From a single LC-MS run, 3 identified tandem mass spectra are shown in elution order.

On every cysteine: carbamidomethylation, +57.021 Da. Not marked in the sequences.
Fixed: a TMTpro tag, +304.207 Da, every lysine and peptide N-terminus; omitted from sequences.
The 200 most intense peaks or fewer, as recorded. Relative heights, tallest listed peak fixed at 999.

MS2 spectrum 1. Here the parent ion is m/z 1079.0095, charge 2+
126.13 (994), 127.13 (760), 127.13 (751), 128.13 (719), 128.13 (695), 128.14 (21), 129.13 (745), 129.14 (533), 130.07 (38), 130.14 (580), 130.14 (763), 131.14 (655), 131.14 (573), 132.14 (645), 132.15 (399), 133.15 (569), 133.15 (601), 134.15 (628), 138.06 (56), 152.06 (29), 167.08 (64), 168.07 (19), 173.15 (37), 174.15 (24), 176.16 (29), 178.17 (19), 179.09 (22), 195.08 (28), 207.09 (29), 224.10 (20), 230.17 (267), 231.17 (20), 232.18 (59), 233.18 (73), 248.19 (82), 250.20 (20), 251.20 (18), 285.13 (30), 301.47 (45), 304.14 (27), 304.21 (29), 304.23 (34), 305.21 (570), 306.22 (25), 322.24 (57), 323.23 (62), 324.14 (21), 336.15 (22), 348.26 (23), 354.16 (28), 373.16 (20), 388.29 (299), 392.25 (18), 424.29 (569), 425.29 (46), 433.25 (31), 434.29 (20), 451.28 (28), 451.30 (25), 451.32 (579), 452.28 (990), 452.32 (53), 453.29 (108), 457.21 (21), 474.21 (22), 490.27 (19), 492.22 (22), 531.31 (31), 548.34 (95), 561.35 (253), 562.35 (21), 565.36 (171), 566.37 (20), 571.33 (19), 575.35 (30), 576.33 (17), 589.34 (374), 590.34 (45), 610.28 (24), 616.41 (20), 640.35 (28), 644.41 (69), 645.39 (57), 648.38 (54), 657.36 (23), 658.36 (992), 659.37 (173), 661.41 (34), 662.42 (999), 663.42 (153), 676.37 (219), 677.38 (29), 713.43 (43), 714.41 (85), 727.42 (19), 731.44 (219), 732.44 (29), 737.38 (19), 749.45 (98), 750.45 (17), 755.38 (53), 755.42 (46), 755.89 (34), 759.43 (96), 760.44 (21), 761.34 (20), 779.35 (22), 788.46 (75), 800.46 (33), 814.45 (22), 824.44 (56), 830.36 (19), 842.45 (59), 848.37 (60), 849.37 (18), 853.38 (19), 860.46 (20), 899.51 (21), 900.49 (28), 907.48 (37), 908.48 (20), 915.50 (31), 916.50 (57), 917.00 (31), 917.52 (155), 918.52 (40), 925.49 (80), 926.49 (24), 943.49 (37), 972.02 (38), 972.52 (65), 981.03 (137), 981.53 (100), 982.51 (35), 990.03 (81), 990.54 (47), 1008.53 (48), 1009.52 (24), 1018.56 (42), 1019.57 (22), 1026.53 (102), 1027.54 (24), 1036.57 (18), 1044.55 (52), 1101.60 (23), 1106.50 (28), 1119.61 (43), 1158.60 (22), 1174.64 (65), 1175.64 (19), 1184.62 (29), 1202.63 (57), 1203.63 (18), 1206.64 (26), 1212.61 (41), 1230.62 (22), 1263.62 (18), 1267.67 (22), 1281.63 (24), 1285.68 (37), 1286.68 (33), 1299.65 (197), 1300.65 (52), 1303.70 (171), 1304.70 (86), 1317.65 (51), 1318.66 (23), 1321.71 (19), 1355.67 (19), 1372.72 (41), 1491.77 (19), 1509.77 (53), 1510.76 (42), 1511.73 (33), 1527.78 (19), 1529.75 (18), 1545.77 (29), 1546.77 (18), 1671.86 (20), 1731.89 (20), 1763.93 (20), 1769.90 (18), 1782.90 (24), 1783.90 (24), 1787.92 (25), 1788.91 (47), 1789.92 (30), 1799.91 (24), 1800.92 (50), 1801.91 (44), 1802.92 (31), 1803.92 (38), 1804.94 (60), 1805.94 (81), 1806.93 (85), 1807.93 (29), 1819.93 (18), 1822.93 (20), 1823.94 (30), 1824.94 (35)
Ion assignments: 451.32: y1 +K, 565.36: y2 +N, 662.42: y3 +P, 452.28: b1 +F, 589.34: b2 +H, 434.29: y1-NH3, 548.34: y2-NH3, 644.41: y3-H2O, 645.39: y3-NH3, 731.44: y4-H3PO4, 917.52: y5-H3PO4, 1018.56: y6-H3PO4, 1119.61: y7-H3PO4, 1206.64: y8-H3PO4, 1303.70: y9-H3PO4, 571.33: b2-H2O, 658.36: b3-H3PO4, 755.42: b4-H3PO4, 842.45: b5-H3PO4, 943.49: b6-H3PO4, 1044.55: b7-H3PO4, 1230.62: b8-H3PO4, 424.29: a1, 561.35: a2, 305.21: whole tag, 126.13: reporter, 127.13: reporter, 127.13: reporter, 128.13: reporter, 128.13: reporter, 128.14: reporter, 129.13: reporter, 129.14: reporter, 130.14: reporter, 130.14: reporter, 131.14: reporter, 131.14: reporter, 132.14: reporter, 132.15: reporter, 133.15: reporter, 133.15: reporter, 134.15: reporter, 306.22: whole tag 13C, 425.29: a1 13C, 452.32: y1 13C, 453.29: b1 13C, 562.35: a2 13C, 566.37: y2 13C, 590.34: b2 13C, 659.37: b3-H3PO4 13C, 663.42: y3 13C, 732.44: y4-H3PO4 13C, 918.52: y5-H3PO4 13C, 1019.57: y6-H3PO4 13C, 1304.70: y9-H3PO4 13C
Potential peptides:
- FHS(+79.97)PSTTWS(+79.97)PNK	very likely, 95%
Modified residues: phosphorylation on S3 and phosphorylation on S9
Chemical formula: C79[13C]14H141N19[15N]4O31P2
Precursor error: +2.5 ppm
Source protein: MKIAA3013 protein (Scaf11, Q6ZPE9)
Residues: 846-857
Organism: Mus musculus

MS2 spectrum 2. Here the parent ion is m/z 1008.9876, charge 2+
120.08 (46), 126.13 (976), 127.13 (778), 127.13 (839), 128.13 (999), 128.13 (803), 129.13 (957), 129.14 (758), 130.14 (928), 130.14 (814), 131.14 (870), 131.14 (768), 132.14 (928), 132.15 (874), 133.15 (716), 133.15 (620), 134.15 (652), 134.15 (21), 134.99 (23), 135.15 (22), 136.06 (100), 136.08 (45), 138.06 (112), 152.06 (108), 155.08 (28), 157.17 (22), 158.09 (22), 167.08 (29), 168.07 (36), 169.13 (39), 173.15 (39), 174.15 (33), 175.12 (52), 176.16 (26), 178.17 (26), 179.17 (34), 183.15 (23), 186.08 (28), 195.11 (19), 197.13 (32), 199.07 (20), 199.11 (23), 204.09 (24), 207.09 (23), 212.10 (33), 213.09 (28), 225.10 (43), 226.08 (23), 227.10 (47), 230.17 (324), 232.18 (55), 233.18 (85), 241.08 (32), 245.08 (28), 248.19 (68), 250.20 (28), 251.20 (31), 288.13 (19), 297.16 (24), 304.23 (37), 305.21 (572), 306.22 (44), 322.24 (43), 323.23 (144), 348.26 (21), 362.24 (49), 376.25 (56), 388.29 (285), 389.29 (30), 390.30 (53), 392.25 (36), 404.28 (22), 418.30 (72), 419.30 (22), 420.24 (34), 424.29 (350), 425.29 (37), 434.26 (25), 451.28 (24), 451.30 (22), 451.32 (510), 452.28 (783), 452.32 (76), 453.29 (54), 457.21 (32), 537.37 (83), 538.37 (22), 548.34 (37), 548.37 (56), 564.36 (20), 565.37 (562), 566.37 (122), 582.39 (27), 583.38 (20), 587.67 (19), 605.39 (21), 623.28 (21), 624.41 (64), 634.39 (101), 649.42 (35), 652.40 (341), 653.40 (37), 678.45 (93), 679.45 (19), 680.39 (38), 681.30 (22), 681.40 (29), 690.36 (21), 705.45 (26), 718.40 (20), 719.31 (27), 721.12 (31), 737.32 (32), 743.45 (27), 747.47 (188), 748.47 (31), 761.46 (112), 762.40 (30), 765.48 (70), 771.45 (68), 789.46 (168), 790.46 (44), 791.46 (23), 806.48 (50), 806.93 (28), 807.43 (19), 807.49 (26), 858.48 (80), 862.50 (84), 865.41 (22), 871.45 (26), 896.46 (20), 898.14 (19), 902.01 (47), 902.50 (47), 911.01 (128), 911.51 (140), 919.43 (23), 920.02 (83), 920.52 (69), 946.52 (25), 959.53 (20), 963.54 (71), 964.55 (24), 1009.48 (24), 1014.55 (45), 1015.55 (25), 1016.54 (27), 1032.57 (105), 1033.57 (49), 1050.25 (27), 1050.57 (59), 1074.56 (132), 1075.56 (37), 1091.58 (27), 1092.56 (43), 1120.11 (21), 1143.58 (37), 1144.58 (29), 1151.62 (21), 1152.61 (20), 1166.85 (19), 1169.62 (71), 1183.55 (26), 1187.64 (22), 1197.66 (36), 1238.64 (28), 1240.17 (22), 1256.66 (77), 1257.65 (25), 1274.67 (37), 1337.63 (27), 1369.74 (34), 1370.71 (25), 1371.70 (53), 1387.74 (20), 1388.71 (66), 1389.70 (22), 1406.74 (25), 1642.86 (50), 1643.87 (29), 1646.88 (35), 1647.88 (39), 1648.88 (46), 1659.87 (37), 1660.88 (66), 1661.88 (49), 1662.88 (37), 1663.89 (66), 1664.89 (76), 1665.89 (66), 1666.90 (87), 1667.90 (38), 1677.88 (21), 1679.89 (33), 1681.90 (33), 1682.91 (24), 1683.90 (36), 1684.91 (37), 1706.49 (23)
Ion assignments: 451.32: y1 +K, 678.45: y3 +LN, 452.28: b1 +F, 565.37: b2 +L, 652.40: b3 +S, 789.46: b4 +H, 548.34: y2-NH3, 747.47: y4-H3PO4, 862.50: y5-H3PO4, 963.54: y6-H3PO4, 634.39: b3-H2O, 771.45: b4-H2O, 858.48: b5-H3PO4, 959.53: b6-H3PO4, 1074.56: b7-H3PO4, 424.29: a1, 537.37: a2, 624.41: a3, 761.46: a4, 207.09: internal-SH-H2O, 225.10: internal-SH, 120.08: imm(F), 305.21: whole tag, 126.13: reporter, 127.13: reporter, 127.13: reporter, 128.13: reporter, 128.13: reporter, 129.13: reporter, 129.14: reporter, 130.14: reporter, 130.14: reporter, 131.14: reporter, 131.14: reporter, 132.14: reporter, 132.15: reporter, 133.15: reporter, 133.15: reporter, 134.15: reporter, 134.15: reporter, 135.15: reporter, 306.22: whole tag 13C, 425.29: a1 13C, 452.32: y1 13C, 453.29: b1 13C, 538.37: a2 13C, 566.37: b2 13C, 653.40: b3 13C, 679.45: y3 13C, 748.47: y4-H3PO4 13C, 790.46: b4 13C, 791.46: b4 13C2, 964.55: y6-H3PO4 13C, 1075.56: b7-H3PO4 13C
Potential peptides:
- FLSHS(+79.97)TDS(+79.97)LNK	very likely, 95%
Modified residues: phosphorylation on S5 and phosphorylation on S8
Chemical formula: C70[13C]14H137N17[15N]4O31P2
Precursor error: -0.5 ppm
Source protein: A-kinase anchor protein 13 (Akap13, E9Q394)
Residues: 1888-1898
Organism: Mus musculus

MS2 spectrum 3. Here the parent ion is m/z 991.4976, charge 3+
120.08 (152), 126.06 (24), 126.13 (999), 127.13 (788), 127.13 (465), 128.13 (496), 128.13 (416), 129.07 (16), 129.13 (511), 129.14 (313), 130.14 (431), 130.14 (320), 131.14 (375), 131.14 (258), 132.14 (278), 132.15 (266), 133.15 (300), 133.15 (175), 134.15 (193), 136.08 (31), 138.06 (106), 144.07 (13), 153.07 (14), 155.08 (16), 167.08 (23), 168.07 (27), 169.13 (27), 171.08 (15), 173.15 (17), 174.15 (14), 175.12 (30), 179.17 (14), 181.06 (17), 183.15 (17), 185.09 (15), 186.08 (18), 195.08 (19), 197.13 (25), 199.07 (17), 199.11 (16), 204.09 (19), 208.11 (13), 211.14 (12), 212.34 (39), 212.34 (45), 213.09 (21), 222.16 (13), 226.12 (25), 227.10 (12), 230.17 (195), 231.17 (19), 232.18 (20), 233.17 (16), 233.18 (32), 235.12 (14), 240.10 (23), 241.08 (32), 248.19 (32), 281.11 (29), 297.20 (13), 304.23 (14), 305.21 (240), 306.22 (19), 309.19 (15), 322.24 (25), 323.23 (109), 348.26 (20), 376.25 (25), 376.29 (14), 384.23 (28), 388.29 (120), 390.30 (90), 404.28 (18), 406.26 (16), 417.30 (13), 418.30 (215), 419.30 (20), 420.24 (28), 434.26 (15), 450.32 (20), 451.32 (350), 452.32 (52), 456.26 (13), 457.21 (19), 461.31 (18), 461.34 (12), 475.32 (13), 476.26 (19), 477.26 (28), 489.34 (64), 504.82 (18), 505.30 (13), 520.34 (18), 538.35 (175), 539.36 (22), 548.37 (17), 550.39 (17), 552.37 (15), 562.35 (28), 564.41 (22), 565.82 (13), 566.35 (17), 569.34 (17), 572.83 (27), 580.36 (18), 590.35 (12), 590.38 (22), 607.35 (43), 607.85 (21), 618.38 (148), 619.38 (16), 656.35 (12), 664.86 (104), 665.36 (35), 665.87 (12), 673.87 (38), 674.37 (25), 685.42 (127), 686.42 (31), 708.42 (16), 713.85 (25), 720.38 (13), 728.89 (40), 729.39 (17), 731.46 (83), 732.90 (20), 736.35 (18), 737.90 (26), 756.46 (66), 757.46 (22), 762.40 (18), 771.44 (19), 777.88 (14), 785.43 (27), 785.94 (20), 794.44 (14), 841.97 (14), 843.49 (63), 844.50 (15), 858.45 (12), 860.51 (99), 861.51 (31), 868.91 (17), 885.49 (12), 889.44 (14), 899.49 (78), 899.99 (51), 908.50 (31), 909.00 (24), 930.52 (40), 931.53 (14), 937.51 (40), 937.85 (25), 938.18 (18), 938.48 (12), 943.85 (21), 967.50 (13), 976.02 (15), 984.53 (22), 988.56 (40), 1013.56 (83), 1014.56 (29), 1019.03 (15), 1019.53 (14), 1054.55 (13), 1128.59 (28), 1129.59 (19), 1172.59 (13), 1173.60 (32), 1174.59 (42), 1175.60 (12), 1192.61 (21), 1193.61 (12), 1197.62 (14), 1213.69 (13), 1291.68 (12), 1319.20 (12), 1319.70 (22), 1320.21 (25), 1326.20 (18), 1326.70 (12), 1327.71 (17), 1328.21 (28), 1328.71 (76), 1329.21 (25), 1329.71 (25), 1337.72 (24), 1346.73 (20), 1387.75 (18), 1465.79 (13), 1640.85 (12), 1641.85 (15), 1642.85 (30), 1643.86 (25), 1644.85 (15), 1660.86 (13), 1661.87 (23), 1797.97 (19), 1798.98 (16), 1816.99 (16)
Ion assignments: 451.32: y1 +K, 538.35: y2 +S, 685.42: y3 +F, 756.46: y4 +A, 843.49: y5 +S, 930.52: y6 +S, 418.30: b1 +L, 489.34: b2 +A, 618.38: b3 +E, 731.46: b4 +L, 860.51: b5 +E, 988.56: b6 +Q, 572.83: b7 2+ +R, 713.85: b9 2+ +S(+79.97)D, 777.88: b10 2+ +Q, 520.34: y2-H2O, 1013.56: y7-CH4SO, 1128.59: y8-CH4SO, 1213.69: b8-H3PO4, 607.35: b8-H3PO4 2+, 1328.71: b9-H3PO4, 664.86: b9-H3PO4 2+, 728.89: b10-H3PO4 2+, 785.43: b11-H3PO4 2+, 841.97: b12-H3PO4 2+, 1797.97: b13-H3PO4, 899.49: b13-H3PO4 2+, 390.30: a1, 461.34: a2, 590.38: a3, 120.08: imm(F), 305.21: whole tag, 126.13: reporter, 127.13: reporter, 127.13: reporter, 128.13: reporter, 128.13: reporter, 129.13: reporter, 129.14: reporter, 130.14: reporter, 130.14: reporter, 131.14: reporter, 131.14: reporter, 132.14: reporter, 132.15: reporter, 133.15: reporter, 133.15: reporter, 134.15: reporter, 306.22: whole tag 13C, 419.30: b1 13C, 452.32: y1 13C, 539.36: y2 13C, 607.85: b8-H3PO4 2+ 13C, 619.38: b3 13C, 665.36: b9-H3PO4 2+ 13C, 665.87: b9-H3PO4 2+ 13C2, 686.42: y3 13C, 729.39: b10-H3PO4 2+ 13C, 757.46: y4 13C, 785.94: b11-H3PO4 2+ 13C, 844.50: y5 13C, 861.51: b5 13C, 899.99: b13-H3PO4 2+ 13C, 931.53: y6 13C, 1014.56: y7-CH4SO 13C, 1129.59: y8-CH4SO 13C, 1329.71: b9-H3PO4 13C, 1798.98: b13-H3PO4 13C
Potential peptides:
- LAELEQRS(+79.97)DQLLDM(+15.99)SSAFSK	very likely, 90%
Modified residues: phosphorylation on S8 and oxidation on M14
Chemical formula: C112[13C]14H209N28[15N]4O45PS
Precursor error: -5.0 ppm
Source protein: Vesicle-associated membrane protein 5 (Vamp5, Q9Z2P8)
Residues: 34-53
Organism: Mus musculus

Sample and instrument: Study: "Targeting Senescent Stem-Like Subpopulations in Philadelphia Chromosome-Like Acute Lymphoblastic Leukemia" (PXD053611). The origin of the sample is Mus musculus. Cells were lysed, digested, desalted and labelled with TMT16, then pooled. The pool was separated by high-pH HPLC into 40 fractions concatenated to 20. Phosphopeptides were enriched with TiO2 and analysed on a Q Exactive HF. Protease: trypsin. For these measurements the instrument was Q Exactive HF and fragmentation was done by HCD.